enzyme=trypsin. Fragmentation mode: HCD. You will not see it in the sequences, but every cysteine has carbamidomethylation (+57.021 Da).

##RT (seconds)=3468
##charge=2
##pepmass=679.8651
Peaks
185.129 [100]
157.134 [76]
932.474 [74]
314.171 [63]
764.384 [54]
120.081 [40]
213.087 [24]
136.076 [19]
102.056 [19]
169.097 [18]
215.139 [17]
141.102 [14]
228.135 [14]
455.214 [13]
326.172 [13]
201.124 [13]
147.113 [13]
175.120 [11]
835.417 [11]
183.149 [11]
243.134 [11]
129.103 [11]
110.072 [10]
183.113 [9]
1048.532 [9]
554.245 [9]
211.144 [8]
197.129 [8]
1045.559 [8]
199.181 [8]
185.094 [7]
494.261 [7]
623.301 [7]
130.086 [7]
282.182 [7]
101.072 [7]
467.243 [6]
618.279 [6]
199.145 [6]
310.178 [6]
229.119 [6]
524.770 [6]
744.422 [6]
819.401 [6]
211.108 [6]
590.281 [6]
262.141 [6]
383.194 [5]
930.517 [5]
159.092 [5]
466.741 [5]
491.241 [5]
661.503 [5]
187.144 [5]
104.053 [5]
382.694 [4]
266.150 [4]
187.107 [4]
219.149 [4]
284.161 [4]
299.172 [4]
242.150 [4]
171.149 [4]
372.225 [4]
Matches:
* ALELPAPLDEYK (confidence 99%)
Formula: C63H99N13O20
Cleavages seen: 8 of 11
Ions assigned: 102.06 Imm-E, 129.10 y1-H2O+, 130.09 y1-NH3+, 136.08 Imm-Y, 141.10 int. PA-CO, 147.11 y1+, 157.13 a2+, 169.10 int. PA, 183.15 int. LP-CO, 185.13 b2+, 201.12 int. LD-CO, 211.14 int. LP, 215.14 int. LE-CO, 229.12 int. LD, 243.13 int. LE, 266.15 int. PAP, 282.18 int. LPA, 310.18 y2+, 314.17 b3+, 326.17 int. PLD, 382.69 y6++, 455.21 int. PLDE, 466.74 y8++, 494.26 int. PAPLD, 554.25 y4+, 618.28 int. PLDEY, 623.30 int. PAPLDE, 764.38 y6+, 835.42 y7+, 932.47 y8+, 1045.56 y9+